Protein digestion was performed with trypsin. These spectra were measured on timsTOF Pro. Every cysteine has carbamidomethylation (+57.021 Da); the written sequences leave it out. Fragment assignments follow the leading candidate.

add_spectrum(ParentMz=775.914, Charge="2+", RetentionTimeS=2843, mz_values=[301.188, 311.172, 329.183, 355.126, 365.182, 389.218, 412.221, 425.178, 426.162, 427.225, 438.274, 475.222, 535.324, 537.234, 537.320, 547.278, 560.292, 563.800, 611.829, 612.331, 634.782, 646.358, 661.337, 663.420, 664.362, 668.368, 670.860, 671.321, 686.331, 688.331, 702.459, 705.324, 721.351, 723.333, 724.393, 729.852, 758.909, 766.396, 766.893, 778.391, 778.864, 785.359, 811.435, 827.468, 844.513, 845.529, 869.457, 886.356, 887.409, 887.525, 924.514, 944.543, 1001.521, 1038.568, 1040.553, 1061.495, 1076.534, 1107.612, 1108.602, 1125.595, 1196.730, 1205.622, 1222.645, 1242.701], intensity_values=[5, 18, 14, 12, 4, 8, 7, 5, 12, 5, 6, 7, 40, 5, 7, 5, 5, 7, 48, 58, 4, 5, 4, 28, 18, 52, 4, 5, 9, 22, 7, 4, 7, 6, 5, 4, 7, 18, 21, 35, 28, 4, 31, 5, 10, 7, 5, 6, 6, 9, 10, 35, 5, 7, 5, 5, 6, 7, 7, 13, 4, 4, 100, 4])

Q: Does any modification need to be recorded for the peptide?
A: No, none.

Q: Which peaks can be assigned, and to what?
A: 438.274 -> y3 +YKK; 535.324 -> y4 +P; 664.362 -> y5 +E; 811.435 -> y6 +F; 924.514 -> y7 +L; 1038.568 -> y8 +N; 1125.595 -> y9 +S; 1222.645 -> y10 +P; 611.829 -> y10++; 668.368 -> y11++ +L; 329.183 -> b3 +NTL; 646.358 -> y5-H2O; 1205.622 -> y10-NH3; 311.172 -> b3-H2O; 869.457 -> b8-H2O; 301.188 -> a3; 389.218 -> PYK internal; 412.221 -> LPSN internal; 537.234 -> FEPY internal; 688.331 -> PSNLFE internal; 612.331 -> y10++ iso1

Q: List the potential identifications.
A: NTLPSNLFEPYKK (near certain)

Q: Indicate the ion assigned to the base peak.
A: m/z 1222.645, ion y10, the last 10 residues (PSNLFEPYKK), charge 1+.

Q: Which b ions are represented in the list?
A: b3.

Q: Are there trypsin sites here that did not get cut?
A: Count: 1. Location: after K12.

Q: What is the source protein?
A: G protein-coupled receptor kinase (XAT740_LOCUS46675, A0A816A7C3, Adineta ricciae), residues 146 to 158 (other genes whose proteins hold it: 6).